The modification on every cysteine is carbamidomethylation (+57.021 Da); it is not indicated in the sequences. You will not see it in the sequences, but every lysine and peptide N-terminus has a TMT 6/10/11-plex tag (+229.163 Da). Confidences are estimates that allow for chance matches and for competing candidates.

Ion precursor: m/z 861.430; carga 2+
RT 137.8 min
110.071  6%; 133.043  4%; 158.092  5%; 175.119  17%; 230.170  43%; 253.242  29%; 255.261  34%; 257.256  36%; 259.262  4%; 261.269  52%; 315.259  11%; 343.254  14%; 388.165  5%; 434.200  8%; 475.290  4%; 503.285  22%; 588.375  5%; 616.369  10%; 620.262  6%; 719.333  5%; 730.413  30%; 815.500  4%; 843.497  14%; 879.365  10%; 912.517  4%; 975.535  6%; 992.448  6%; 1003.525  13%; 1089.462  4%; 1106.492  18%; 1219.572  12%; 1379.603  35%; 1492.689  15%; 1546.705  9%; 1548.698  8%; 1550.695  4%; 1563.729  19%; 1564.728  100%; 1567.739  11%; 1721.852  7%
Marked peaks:
133.04: imm C(cam)
158.09: y1-NH3
175.12: y1
230.17: tag ion
315.26: a1
343.25: b1
388.17: int. CIN
434.20: y4
475.29: a2
503.29: b2
588.38: a3
616.37: b3
620.26: y6
719.33: y7
730.41: b4
815.50: a5
843.50: b5
879.37: y8
975.54: a6
992.45: y9
1003.53: b6
1089.46: y10-NH3
1106.49: y10
1219.57: y11
1379.60: y12
1721.85: precursor
Leading candidate: LCINICVGESGDR
ID confidence: almost certain
Formula: C67[13C]4H121N20[15N]O24S2
Monoisotopic mass: 1720.8439 Da
Explained intensity: 49%
Bonds covered: 9 of 12
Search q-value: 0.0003
From protein: Large subunit ribosomal protein L11e (MGAL_10B041348, A0A8B6DFD0)
Residues: 19-31
Taxon: Mytilus galloprovincialis
Measured neutral mass: 1720.845 Da

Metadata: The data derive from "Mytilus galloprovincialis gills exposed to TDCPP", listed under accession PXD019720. Taxon: Mytilus galloprovincialis. The sample: run type: fraction series; material: gills; mixed conditions: control, solvent control (acetone) and TDCPP 10 µg/L at 7 and 28 days; extract: high pH reversed-phase peptide fraction; fraction: fraction 5. The digestion used trypsin. Run on LTQ Orbitrap Elite.